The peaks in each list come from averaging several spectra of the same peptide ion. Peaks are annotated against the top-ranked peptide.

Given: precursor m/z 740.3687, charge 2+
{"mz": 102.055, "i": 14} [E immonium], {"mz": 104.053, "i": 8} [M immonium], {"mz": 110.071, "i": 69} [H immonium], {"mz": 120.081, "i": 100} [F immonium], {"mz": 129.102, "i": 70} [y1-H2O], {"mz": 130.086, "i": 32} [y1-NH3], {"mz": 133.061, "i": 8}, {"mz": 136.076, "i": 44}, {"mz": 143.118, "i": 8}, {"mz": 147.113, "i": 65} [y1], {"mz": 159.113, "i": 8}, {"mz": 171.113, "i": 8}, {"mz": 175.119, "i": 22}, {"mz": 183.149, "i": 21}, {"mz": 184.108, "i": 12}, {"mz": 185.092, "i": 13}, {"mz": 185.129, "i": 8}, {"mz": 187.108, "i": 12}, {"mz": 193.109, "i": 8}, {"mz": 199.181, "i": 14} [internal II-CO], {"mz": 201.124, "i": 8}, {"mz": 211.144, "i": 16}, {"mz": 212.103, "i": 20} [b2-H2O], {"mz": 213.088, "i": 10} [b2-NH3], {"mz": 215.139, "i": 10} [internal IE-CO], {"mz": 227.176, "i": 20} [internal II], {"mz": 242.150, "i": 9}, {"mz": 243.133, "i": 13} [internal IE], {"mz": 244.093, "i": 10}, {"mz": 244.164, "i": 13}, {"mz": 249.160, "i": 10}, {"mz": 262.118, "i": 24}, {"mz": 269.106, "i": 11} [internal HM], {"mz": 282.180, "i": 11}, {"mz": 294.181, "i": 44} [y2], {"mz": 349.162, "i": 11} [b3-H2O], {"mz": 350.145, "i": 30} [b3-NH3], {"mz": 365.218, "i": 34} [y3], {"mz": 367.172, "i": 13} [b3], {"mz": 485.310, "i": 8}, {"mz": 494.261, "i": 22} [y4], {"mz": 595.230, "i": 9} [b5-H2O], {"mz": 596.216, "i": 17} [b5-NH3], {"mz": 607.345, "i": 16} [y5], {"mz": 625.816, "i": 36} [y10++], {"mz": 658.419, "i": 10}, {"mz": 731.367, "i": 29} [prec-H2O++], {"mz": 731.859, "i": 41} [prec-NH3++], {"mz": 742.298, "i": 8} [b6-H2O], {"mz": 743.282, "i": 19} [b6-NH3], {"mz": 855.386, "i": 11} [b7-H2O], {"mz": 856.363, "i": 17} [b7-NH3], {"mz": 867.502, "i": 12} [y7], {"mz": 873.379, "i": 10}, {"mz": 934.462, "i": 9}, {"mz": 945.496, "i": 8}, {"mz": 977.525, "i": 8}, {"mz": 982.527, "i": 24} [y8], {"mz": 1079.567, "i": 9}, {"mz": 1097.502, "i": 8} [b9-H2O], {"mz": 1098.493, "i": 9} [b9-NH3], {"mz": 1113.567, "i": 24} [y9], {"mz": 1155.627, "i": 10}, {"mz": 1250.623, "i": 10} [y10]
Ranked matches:
1. QTHMDFIIEAFK | 0.99
Calculated mass: 1478.7228 Da
Matched intensity: 72%
Organism: Escherichia coli
Order not fixed by the main ion series: Q1-T2, F6-I7

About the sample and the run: The biological source of the sample is Escherichia coli. The method of fragmentation was HCD.